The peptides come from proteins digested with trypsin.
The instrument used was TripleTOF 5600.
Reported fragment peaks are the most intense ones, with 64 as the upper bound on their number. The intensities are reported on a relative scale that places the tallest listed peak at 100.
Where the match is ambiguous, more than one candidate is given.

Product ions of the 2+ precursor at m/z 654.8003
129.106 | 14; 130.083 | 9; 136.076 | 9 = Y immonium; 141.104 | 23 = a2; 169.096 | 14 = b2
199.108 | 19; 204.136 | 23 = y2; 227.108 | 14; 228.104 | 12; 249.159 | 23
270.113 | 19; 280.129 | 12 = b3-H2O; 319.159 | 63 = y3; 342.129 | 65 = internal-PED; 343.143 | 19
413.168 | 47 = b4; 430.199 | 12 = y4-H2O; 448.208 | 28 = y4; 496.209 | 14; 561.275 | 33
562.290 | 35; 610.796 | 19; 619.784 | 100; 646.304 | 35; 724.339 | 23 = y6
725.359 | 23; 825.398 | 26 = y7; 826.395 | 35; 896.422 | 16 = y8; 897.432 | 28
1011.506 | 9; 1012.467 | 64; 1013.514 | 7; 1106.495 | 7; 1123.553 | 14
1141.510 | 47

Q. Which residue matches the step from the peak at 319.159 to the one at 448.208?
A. That is a gap of 129.049, so it matches glutamate (E) (residue mass 129.043).

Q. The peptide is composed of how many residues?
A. The peptide has 12 residues.

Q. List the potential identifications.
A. {"APEDATYLEDGK": "almost certain, 99%"}

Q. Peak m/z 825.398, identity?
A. The peak at m/z 825.398 comes from y7, that is, the last 7 residues (TYLEDGK), charge 1+.

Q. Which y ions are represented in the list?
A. y2, y3, y4, y6, y7 and y8.

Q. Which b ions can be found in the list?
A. b2 and b4.

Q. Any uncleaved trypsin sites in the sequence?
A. No, none.